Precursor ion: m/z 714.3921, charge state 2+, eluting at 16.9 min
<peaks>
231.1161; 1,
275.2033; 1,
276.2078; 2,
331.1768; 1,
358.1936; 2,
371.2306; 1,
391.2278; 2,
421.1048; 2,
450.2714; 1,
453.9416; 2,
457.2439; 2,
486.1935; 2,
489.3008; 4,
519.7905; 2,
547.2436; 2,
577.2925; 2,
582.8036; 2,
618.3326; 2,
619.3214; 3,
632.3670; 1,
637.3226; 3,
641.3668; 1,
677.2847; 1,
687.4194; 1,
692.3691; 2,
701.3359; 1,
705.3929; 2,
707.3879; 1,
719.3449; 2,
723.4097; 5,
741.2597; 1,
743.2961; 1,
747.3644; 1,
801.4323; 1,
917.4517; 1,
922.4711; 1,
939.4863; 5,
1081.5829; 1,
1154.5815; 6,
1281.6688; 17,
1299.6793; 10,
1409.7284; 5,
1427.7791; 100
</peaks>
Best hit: FTVNRSPHVDKK
How sure: 0.90
Mods: none
Elemental formula: C63H102N20O18
Theoretical neutral mass: 1426.7681 Da
Mass error: +1.1 ppm
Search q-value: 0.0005
Source protein: Small ribosomal subunit protein uS10 (rpsJ, B8H4D3)
Location: 49-60
Taxon: Caulobacter vibrioides
Precursor neutral mass: 1426.770 Da
Matched peaks: 231.12 (b2-H2O), 275.20 (y2), 489.30 (y4), 577.29 (b10²⁺), 618.33 (b5), 705.39 (prec-H2O²⁺), 723.41 (y6), 922.47 (b8-NH3), 939.49 (b8), 1281.67 (b11)

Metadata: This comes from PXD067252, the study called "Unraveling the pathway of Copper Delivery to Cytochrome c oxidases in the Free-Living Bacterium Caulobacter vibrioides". Sample: Caulobacter vibrioides NA1000. Conditions of this sample: strain: NA1000; material: whole cells. The digest was prepared with trypsin. Source instrument: timsTOF Pro.